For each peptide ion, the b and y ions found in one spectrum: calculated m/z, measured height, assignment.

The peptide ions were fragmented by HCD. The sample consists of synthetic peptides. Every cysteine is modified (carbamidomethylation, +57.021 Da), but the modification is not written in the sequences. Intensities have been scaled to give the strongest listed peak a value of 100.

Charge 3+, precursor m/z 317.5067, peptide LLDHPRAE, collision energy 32
148.060 2 y1
305.159 14 y5++
362.672 4 y6++
375.199 6 y3
419.214 2 y7++
472.251 100 y4
609.310 19 y5
724.337 7 y6

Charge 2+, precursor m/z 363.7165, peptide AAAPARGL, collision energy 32
132.102 2 y1
143.081 56 b2
214.119 4 b3
257.161 62 y5++
292.679 2 y6++
328.198 5 y7++
345.224 5 y3
416.262 35 y4
513.314 100 y5
584.352 35 y6
655.389 8 y7

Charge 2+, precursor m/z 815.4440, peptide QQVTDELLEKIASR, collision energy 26
175.119 42 y1
257.124 75 b2
262.151 25 y2
333.188 42 y3
356.193 33 b3
446.272 33 y4
529.814 25 y9++
572.267 8 b5
574.367 42 y5
637.851 25 y11++
687.385 25 y12++
703.410 42 y6
816.494 67 y7
927.478 8 b8
929.578 42 y8
1058.620 58 y9
1173.647 33 y10
1184.616 8 b10
1274.695 100 y11
1373.763 67 y12

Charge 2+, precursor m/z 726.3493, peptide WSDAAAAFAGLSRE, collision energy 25
148.060 3 y1
274.119 24 b2
304.162 7 y2
389.146 29 b3
391.194 23 y3
460.183 25 b4
504.278 8 y4
531.220 29 b5
561.299 55 y5
602.257 25 b6
632.336 60 y6
652.823 8 b13++
673.294 20 b7
779.405 86 y7
820.362 11 b8
850.442 91 y8
891.400 8 b9
921.479 100 y9
948.421 2 b10
992.516 52 y10
1061.505 2 b11
1063.553 17 y11
1178.580 35 y12
1265.612 19 y13